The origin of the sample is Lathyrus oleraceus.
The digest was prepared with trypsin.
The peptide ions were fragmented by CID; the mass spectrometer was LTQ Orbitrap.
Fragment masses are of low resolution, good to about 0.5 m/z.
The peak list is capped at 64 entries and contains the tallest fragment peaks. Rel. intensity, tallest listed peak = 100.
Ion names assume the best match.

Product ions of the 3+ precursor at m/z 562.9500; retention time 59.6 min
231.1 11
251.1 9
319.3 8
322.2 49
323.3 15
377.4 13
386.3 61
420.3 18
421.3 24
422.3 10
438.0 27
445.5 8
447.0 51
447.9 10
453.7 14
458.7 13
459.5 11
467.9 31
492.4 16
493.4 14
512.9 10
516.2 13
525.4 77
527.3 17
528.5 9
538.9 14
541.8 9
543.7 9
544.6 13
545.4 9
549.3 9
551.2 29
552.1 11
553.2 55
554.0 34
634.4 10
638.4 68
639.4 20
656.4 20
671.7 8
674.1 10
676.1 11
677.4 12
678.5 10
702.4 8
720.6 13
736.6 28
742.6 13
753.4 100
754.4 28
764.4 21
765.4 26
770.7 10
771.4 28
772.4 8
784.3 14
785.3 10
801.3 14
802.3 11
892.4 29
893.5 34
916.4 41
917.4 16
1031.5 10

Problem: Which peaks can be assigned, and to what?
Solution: 319.3: y3 +ATK, 420.3: y4 +T, 638.4: y6 +AF, 753.4: y7 +D, 377.4: y7++, 916.4: y8 +Y, 1031.5: y9 +D, 527.3: b4, 656.4: b5 +E, 771.4: b6 +D, 386.3: b6++, 467.9: b7++ +Y, 525.4: b8++ +D, 634.4: b10++ +AF, 720.6: b12++ +TA, 231.1: y2-NH3, 549.3: y5-H2O, 458.7: y8++ or b7-H2O++, 516.2: y9++ or b8-H2O++, 639.4: y6 isotope, 772.4: b6 isotope, 917.4: y8 isotope

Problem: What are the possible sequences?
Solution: RKLEEDYDAFTATK 0.99

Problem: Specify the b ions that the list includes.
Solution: b4, b5, b6, b7, b8, b10 and b12.

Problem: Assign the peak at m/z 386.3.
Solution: m/z 386.3: b6++, the first 6 residues (RKLEED), charge 2+.

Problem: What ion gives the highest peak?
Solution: At m/z 753.4 the ion is y7, which denotes the last 7 residues (DAFTATK), charge 1+.